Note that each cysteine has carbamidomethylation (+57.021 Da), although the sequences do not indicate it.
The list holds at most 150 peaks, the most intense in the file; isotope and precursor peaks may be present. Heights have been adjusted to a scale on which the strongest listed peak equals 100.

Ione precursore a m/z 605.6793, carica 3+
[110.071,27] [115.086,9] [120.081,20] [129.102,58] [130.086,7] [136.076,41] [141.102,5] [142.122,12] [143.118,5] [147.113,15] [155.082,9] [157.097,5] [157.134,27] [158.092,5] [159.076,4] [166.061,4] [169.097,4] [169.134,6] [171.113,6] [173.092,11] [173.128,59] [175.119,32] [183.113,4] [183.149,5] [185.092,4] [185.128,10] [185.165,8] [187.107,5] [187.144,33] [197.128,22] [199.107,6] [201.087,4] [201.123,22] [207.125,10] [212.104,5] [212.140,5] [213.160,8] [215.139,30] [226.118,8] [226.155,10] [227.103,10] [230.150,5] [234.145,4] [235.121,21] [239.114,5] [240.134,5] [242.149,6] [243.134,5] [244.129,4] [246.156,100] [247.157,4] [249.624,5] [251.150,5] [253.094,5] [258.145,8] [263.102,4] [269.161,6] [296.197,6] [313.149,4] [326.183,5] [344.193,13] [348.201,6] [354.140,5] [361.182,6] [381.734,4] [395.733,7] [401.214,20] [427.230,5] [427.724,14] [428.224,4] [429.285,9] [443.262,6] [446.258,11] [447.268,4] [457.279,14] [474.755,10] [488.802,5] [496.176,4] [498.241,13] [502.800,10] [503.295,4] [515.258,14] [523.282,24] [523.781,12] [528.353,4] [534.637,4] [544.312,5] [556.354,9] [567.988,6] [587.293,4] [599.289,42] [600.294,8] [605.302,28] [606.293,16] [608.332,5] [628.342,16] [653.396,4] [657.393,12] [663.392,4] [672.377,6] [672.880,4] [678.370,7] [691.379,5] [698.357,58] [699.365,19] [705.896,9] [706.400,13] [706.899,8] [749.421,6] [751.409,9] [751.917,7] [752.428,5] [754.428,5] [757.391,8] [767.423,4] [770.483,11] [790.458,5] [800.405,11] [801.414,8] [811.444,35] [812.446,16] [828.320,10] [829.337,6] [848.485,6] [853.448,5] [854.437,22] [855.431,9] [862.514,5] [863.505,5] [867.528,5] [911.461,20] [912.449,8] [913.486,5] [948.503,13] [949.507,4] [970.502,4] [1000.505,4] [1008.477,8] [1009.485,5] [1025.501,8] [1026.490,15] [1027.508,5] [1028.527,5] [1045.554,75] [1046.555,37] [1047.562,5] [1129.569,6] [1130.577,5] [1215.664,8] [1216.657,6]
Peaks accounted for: 175.12 (y1), 246.16 (y2), 361.18 (y3), 498.24 (y4), 249.62 (y4^2), 599.29 (y5), 698.36 (y6), 811.44 (y7), 948.50 (y8), 474.76 (y8^2), 1045.55 (y9), 523.28 (y9^2), 1215.66 (y11), 608.33 (y11^2), 672.38 (y12^2), 751.41 (y14^2), 567.99 (y16^3), 215.14 (b2), 657.39 (b7), 770.48 (b8), 867.53 (b9), 502.80 (b10^2), 158.09 (y1-NH3), 1028.53 (y9-NH3), 197.13 (b2-H2O), 296.20 (b3-H2O), 187.14 (a2), 129.10 (int(VG-CO)), 143.12 (int(GI-CO)), 157.10 (int(VG)), 159.08 (int(GT)), 171.11 (int(GI)), 173.13 (int(TV-CO)), 183.11 (int(TV-H2O)), 185.17 (int(LV-CO)), 201.12 (int(TV)), 207.13 (int(PH-CO)), 212.14 (int(TK-H2O)), 213.16 (int(LV)), 230.15 (int(TK)), 235.12 (int(PH)), 239.11 (int(TH)), 240.13 (int(TVG-H2O)), 251.15 (int(HL)), 253.09 (int(HD)), 258.15 (int(TVG)), 344.19 (int(GTKG)), 348.20 (int(IPH)), 354.14 (int(THD)), 447.27 (int(PHLV)), 110.07 (immonium H), 247.16 (y2+i), 523.78 (y9^2+i), 600.29 (y5+i), 672.88 (y12^2+i), 699.37 (y6+i), 751.92 (y14^2+i), 812.45 (y7+i), 949.51 (y8+i), 1046.56 (y9+i), 1047.56 (y9+2i), 1216.66 (y11+i)
What it could be: {"ITVGTKGIPHLVTHDAR": "99%"}
Mods: none
Formula: C80H135N25O23
Stretches of unproven order: G4-T5

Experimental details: Recorded for this sample: run type: standard. Fragmentation was carried out by HCD. Material: synthetic peptides.